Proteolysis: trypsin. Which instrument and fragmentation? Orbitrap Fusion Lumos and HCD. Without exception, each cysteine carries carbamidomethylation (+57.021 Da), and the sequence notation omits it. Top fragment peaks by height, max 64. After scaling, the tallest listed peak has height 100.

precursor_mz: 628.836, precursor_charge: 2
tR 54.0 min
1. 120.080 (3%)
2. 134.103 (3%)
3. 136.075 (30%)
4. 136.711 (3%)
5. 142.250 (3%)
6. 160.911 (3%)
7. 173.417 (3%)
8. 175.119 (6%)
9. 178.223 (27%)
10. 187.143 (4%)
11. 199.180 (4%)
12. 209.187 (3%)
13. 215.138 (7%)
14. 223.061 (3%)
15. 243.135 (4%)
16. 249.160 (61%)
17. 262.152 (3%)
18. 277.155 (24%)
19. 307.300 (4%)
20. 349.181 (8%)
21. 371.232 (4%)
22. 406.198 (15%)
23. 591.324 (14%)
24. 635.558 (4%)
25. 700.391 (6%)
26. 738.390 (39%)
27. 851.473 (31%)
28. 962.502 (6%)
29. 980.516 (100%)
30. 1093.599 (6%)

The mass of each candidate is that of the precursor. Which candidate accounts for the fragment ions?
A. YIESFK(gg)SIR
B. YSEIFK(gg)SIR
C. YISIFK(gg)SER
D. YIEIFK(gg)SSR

YIEIFK(gg)SSR, labeled D.

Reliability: almost certain, 99%
Peak assignments: 120.080 = immonium F | 136.075 = immonium Y | 175.119 = y1+ | 215.138 = internal IE-CO | 243.135 = internal IE | 249.160 = a2+ | 262.152 = y2+ | 277.155 = b2+ | 349.181 = y3+ | 406.198 = b3+ | 591.324 = y4+ | 738.390 = y5+ | 851.473 = y6+ | 962.502 = y7-H2O+ | 980.516 = y7+ | 1093.599 = y8+